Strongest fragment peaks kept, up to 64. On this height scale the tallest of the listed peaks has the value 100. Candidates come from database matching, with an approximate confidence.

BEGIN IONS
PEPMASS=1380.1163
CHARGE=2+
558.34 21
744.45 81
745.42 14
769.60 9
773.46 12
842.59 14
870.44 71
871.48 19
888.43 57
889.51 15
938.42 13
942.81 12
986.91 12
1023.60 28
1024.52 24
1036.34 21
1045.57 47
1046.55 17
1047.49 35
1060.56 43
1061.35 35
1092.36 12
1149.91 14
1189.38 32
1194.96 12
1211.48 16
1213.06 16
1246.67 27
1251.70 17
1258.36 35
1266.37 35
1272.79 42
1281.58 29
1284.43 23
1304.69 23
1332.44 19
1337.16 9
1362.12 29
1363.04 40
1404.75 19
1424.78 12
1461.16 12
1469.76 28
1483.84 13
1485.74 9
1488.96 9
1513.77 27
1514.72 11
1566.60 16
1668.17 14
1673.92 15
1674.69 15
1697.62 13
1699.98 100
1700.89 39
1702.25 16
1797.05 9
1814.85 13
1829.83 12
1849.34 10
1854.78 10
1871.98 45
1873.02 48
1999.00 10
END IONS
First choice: EDKSEAIDGN[Deamidated]GEIKGENIDADNDGPR
How sure: 0.90
Modifications: deamidation on N10; Chemical formula: C110H175N33O50; Monoisotopic mass: 2758.2166 Da; Precursor mass error: +0.5 ppm; Matched intensity: 48%; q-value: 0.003; Protein: Transcription regulatory protein SNF2 (SNF2, P22082); Protein positions: 1392-1417; Organism: Saccharomyces cerevisiae; Observed mass: 2758.218 Da; Stretches of unproven order: E1-D2, K3-I7, G11-E12, I13-K14, G15-E16, N17-D19, A20-D21, N22-R26
Fragment matches: y5 558.34, y7 744.45, b7 773.46, b8-H2O 870.44, b8 888.43, b8 iso1 889.51, b10 1060.56, b12 1246.67, y24²⁺ 1258.36, y12 1272.79, b14-H2O 1469.76, y14 1513.77, y14 iso1 1514.72, b16 1673.92, y16 1699.98, y16 iso1 1700.89, y17 1814.85, y18 1871.98, y18 iso1 1873.02, b19-NH3 1999.00

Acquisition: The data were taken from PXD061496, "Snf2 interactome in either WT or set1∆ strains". Origin (species): Saccharomyces cerevisiae. The study asks whether the histone H3K4 methyltransferase complex SET1C/COMPASS interacts with and methylates the SWI/SNF remodeler subunit Snf2 in vivo. GFP-tagged Snf2 was affinity-purified with GFP nanobodies from wild-type and set1 deletion yeast strains (three biological replicates each, plus untagged controls), and co-purifying proteins and modifications were identified by LC-MS/MS. The sample: material: Snf2-GFP affinity purification; extract: GFP nanobody pull-down, in-gel trypsin digest. Peptides were generated by digestion with trypsin. The mass spectrometer used for acquisition was Orbitrap Fusion. The fragment scans are low resolution (about ±0.5 m/z).